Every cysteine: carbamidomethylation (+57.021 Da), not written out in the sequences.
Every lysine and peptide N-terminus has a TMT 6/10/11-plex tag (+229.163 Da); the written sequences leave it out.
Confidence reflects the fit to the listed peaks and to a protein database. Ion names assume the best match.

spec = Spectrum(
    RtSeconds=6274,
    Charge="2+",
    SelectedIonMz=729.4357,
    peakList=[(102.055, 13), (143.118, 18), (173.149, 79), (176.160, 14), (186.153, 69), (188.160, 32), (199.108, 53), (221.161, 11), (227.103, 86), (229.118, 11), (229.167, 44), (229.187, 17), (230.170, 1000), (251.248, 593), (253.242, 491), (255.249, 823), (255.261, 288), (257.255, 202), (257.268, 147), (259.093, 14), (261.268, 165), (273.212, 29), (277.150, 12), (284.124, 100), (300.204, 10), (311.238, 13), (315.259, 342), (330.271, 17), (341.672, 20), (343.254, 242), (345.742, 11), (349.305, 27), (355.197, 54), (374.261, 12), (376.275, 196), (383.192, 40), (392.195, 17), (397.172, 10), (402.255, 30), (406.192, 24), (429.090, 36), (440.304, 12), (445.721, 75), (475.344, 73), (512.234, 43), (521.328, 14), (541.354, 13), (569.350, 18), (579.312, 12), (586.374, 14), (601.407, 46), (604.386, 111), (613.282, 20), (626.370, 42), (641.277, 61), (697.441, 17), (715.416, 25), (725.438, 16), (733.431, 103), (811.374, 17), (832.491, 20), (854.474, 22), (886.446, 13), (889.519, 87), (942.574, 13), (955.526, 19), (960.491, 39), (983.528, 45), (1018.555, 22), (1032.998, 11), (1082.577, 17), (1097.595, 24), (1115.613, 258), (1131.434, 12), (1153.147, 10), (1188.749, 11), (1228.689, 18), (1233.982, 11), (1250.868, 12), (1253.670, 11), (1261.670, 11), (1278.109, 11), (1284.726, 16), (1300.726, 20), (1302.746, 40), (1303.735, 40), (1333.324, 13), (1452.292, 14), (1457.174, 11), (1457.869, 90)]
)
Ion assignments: 376.275 (y1); 475.344 (y2); 604.386 (y3); 733.431 (y4); 832.491 (y5); 889.519 (y6); 1018.555 (y7); 1115.613 (y8); 343.254 (b1); 440.304 (b2); 569.350 (b3); 626.370 (b4); 725.438 (b5); 854.474 (b6); 983.528 (b7); 586.374 (y3-18); 715.416 (y4-18); 1097.595 (y8-18); 315.259 (a1); 541.354 (a3); 697.441 (a5); 955.526 (a7); 1457.869 (precursor); 284.124 (int. PEG); 383.192 (int. PEGV); 512.234 (int. PEGVE); 641.277 (int. PEGVEE); 102.055 (imm E); 230.170 (whole tag)
Rank 1: LPEGVEEVK
Assignment confidence: 99%
Formula: C60[13C]8H114N12[15N]2O20
Calculated mass: 1456.8543 Da
Source protein: Glyoxylate reductase/hydroxypyruvate reductase (A0A3Q2E2E1)
Location: 128-136
Taxon: Cyprinodon variegatus
Precursor neutral mass: 1456.857 Da

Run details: Sample source (organism): Cyprinodon variegatus. Conditions of this sample: run type: fraction series; material: liver; sex: male; TMT mix: 5 ethinyl estradiol 100 ng/L pools and 5 solvent control (DMSO) pools; time: 7 days exposure. The peptides result from digestion with trypsin. Instrument for these spectra: LTQ Orbitrap Elite.